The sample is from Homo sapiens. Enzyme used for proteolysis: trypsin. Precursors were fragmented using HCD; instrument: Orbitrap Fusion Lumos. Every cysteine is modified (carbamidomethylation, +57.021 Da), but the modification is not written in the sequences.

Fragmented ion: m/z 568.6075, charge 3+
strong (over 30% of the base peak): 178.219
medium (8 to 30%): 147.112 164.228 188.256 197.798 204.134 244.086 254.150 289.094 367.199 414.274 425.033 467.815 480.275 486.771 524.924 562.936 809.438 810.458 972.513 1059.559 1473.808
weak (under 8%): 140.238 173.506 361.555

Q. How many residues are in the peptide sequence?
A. The peptide has 13 residues.

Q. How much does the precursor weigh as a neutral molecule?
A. Evaluating 3 × (m/z − 1.00728) gives 1702.801 Da.

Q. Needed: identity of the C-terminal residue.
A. Lysine (K).

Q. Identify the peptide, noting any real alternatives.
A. QEVCQSYK(gg)SLYGK
Chance of being right: 99%

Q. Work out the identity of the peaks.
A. 147.112 = y1 | 204.134 = y2 | 367.199 = y3 | 480.275 = y4 | 562.936 = p-NH3(3+) | 809.438 = y6 | 972.513 = y7 | 1059.559 = y8

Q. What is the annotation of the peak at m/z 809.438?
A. The signal at m/z 809.438 is annotated y6: the last 6 residues (KSLYGK), charge 1+.